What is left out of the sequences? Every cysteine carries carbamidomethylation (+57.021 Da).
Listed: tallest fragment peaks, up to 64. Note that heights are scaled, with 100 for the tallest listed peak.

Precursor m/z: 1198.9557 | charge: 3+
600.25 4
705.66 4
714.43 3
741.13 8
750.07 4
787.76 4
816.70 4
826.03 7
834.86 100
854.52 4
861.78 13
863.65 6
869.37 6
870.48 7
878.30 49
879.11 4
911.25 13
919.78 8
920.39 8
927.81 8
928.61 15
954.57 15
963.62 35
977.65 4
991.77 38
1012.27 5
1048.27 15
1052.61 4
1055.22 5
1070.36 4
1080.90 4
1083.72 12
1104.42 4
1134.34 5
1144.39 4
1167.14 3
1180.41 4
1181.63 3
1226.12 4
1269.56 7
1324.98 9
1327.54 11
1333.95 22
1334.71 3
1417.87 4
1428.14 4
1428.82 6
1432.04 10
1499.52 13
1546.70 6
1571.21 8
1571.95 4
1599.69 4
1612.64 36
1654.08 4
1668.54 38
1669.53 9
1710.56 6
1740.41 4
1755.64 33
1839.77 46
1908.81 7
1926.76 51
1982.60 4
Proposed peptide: VLALGSEDREGSITAIGAVSPPGGDTSEPVTQNTLR (confidence 99%)
Chemical formula: C151H252N44O57; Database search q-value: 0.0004; Protein match: V-type ATP synthase alpha chain (atpA, A0A2T5IRF4); Protein positions: 372-407; Neutral mass: 3593.845 Da
Assignments:
600.25 4 ?
705.66 4 ?
714.43 3 ?
741.13 8 ?
750.07 4 ?
787.76 4 ?
816.70 4 ?
826.03 7 ?
834.86 100 y16^2
854.52 4 ?
861.78 13 b18-H2O^2
863.65 6 ?
869.37 6 ?
870.48 7 ?
878.30 49 y17^2
879.11 4 ?
911.25 13 y8-NH3 or b19-H2O^2
919.78 8 ?
920.39 8 b19^2
927.81 8 y18^2
928.61 15 y8
954.57 15 y19-H2O^2 or b20-H2O^2
963.62 35 y19^2 or b20^2
977.65 4 ?
991.77 38 y20^2
1012.27 5 b21^2
1048.27 15 y21^2
1052.61 4 ?
1055.22 5 ?
1070.36 4 b10
1080.90 4 ?
1083.72 12 y22^2
1104.42 4 ?
1134.34 5 y23^2
1144.39 4 y10
1167.14 3 ?
1180.41 4 ?
1181.63 3 ?
1226.12 4 ?
1269.56 7 b27^2
1324.98 9 b28-H2O^2
1327.54 11 b13 or y27^2
1333.95 22 b28^2
1334.71 3 ?
1417.87 4 ?
1428.14 4 ?
1428.82 6 ?
1432.04 10 b30^2
1499.52 13 b15
1546.70 6 b32^2
1571.21 8 y31^2
1571.95 4 ?
1599.69 4 y32^2
1612.64 36 b16
1654.08 4 b34^2
1668.54 38 y16
1669.53 9 ?
1710.56 6 ?
1740.41 4 ?
1755.64 33 y17
1839.77 46 b19
1908.81 7 ?
1926.76 51 b20
1982.60 4 y20

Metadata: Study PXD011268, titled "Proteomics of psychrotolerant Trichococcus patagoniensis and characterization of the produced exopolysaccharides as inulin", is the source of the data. The sample was taken from Trichococcus patagoniensis. Sample conditions: strain: DSM 18806T; material: cells; treatment: growth at 0 °C; extract: French press lysate, in-gel tryptic digest; fraction: gel slice b. Proteins were proteolysed with trypsin. Mass spectrometer: LTQ Orbitrap. Fragmentation method: CID. MS2 resolution: low (0.5 m/z tolerance).